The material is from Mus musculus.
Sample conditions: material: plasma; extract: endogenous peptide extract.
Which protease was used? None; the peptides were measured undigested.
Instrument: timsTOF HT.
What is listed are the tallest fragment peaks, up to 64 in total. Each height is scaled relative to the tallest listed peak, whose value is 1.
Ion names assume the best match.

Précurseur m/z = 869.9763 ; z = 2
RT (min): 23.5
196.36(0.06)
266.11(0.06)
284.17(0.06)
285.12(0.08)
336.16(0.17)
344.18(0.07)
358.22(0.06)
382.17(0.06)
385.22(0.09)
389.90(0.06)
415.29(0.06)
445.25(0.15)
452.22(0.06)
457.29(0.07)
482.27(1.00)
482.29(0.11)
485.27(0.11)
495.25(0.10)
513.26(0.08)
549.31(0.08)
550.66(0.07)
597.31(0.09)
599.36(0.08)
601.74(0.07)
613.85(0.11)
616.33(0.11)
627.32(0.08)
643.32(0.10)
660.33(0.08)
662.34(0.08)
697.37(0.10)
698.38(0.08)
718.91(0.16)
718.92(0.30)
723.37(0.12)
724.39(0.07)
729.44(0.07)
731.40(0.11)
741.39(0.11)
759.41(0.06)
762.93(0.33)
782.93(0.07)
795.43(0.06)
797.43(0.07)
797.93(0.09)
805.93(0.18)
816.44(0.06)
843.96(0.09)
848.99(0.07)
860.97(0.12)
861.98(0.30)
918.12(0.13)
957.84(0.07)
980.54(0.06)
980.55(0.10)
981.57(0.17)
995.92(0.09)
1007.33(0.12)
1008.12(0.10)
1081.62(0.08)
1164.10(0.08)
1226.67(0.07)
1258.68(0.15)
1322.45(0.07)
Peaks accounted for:
ion	m/z
y2+ +HK	284.17
y3+ +T	385.22
y4+ +P	482.27
y5+ +D	597.31
y7+ +VV	795.43
y9+ +GK	980.55
y11+ +FV	1226.67
y11++	613.85
y13++ +PL	718.92
b5+	513.26
b6+ +F	660.33
b7+ +V	759.41
b8+ +G	816.44
b3-H2O+	285.12
b4-H2O+	382.17
b5-H2O+	495.25
b6-NH3+	643.32
b7-H2O+	741.39
a5+	485.27
p-H2O++	860.97
PTH internal	336.16
SPLF internal	445.25
Peptide call: SQSPLFVGKVVDPTHK (confidence 0.99)
Modified residues: none | Formula: C79H127N21O23 | Matched intensity: 43% | Bond coverage: 10 of 15 | Protein: Alpha-1-antitrypsin 1-5 (Serpina1e, Q00898) | Residues: 398-413 | Taxon: Mus musculus | Precursor neutral mass: 1737.938 Da